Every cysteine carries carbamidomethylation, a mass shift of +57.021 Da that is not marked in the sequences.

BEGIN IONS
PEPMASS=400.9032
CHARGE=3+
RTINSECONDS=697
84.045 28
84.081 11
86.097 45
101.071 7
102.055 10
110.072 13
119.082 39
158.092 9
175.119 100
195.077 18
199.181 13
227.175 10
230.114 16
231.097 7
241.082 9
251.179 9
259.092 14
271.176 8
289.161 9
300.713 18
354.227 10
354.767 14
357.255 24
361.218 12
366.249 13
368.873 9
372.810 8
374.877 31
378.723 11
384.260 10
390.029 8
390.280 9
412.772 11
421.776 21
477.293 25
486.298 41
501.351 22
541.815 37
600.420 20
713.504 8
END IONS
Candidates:
#1 TQEEIVAK[+28.0313]VR, 85%
#2 something unlisted, 15%
Modified residues: dimethylation on K8
Molecular formula: C52H93N15O17
Theoretical neutral mass: 1199.6874 Da
Matched intensity: 65%
Backbone bonds with an ion: 6 of 9
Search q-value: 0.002
Organism: Mus musculus
Order taken from the database: T1-Q2, A7-V9
Peak assignments:
mz,ion
84.045,Imm-E-H2O
86.097,Imm-L/I
101.071,Imm-Q
102.055,Imm-E
158.092,y1-NH3
175.119,y1
230.114,b2
231.097,int EE-CO
241.082,int EE-H2O
251.179,y4^2
259.092,int EE
300.713,y5^2
357.255,y6^2
412.772,y7-H2O^2
421.776,y7^2
477.293,y8-H2O^2
486.298,y8^2
501.351,y4
541.815,y9-NH3^2
600.420,y5
713.504,y6

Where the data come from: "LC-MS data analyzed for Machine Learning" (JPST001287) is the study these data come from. Biological source: Mus musculus. The sample: strain: C57BL/6; material: liver; health: healthy adult male; extract: tryptic and Lys-C peptides; mix: light and heavy dimethyl-labelled liver digest 1:1. Proteolytic enzyme: trypsin. Data were collected on Q Exactive.